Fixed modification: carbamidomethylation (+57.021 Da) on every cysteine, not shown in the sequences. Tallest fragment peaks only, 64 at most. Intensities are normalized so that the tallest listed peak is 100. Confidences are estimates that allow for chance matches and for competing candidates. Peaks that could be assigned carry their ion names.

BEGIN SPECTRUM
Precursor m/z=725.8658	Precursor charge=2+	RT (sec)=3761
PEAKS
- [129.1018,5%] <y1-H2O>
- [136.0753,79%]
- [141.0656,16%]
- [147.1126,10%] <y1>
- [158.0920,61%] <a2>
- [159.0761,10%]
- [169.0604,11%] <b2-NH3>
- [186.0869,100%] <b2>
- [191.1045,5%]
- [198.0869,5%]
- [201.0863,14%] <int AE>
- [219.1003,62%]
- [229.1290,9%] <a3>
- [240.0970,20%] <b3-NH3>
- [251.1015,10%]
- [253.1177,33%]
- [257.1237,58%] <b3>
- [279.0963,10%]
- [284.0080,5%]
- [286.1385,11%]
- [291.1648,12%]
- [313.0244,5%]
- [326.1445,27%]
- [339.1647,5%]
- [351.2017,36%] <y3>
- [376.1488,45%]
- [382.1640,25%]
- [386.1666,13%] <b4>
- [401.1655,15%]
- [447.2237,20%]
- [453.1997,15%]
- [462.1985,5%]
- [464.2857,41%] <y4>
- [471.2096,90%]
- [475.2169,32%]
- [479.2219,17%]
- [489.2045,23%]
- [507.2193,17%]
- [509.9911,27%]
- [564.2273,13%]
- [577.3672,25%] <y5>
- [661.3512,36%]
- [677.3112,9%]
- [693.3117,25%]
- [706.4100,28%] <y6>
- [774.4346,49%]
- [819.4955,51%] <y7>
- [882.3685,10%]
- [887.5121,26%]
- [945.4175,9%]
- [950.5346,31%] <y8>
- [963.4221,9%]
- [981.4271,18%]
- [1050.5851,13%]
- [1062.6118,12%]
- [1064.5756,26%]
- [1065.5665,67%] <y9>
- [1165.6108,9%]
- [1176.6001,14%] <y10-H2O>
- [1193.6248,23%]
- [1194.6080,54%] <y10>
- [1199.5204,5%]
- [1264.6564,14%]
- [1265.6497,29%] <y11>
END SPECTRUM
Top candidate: NAAEN[+0.9840]MLEILGFK, firm, 99%
Protein: Double-stranded RNA-binding protein Staufen homolog 1 (STAU1, O95793)
Species: Homo sapiens

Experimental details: organism=Homo sapiens. Digestion: trypsin. Fragmentation mode: HCD.